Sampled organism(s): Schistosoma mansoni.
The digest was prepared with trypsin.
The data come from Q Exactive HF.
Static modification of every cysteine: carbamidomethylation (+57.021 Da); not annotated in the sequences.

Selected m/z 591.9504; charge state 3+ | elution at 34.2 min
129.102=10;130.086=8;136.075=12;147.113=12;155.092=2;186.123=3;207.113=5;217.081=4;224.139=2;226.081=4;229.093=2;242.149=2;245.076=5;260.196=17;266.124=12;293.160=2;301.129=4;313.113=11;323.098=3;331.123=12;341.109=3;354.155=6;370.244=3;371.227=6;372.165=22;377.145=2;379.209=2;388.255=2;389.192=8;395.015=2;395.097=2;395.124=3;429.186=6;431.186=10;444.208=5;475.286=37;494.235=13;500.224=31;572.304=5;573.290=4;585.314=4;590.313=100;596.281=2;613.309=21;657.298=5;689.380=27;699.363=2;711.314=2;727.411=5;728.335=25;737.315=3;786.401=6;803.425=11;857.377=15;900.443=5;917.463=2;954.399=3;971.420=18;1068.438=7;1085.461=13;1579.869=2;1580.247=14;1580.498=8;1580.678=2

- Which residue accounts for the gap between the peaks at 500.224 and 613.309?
  The step is 113.085; leucine or isoleucine (L/I) has residue mass 113.084 and matches it.

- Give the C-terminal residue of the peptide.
  K, lysine.

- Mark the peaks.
  y1-H2O = 129.102 | y1-NH3 = 130.086 | Imm-Y = 136.075 | y1 = 147.113 | a2 = 207.113 | DE-CO internal = 217.081 | NN internal = 229.093 | QL internal = 242.149 | DE internal = 245.076 | y2 = 260.196 | HQ internal = 266.124 | YH internal = 301.129 | DSQ-H2O internal = 313.113 | DSQ internal = 331.123 | b3-H2O = 354.155 | y3-H2O = 370.244 | y3-NH3 = 371.227 | b3 = 372.165 | HQL internal = 379.209 | y3 = 388.255 | YHQ internal = 429.186 | DSQL internal = 444.208 | y4 = 475.286 | HQLD internal = 494.235 | b4 = 500.224 | y5-H2O = 572.304 | y5-NH3 = 573.290 | a5 = 585.314 | y5 = 590.313 | b5-NH3 = 596.281 | b5 = 613.309 | y6 = 689.380 | b6-NH3 = 711.314 | b6 = 728.335 | y7-NH3 = 786.401 | y7 = 803.425 | b7 = 857.377 | y8-NH3 = 900.443 | y8 = 917.463 | b8-NH3 = 954.399 | b8 = 971.420 | b9-NH3 = 1068.438 | b9 = 1085.461

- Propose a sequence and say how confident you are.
  AYHQLDENNVDSQLK [secure]

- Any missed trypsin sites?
  Zero missed sites.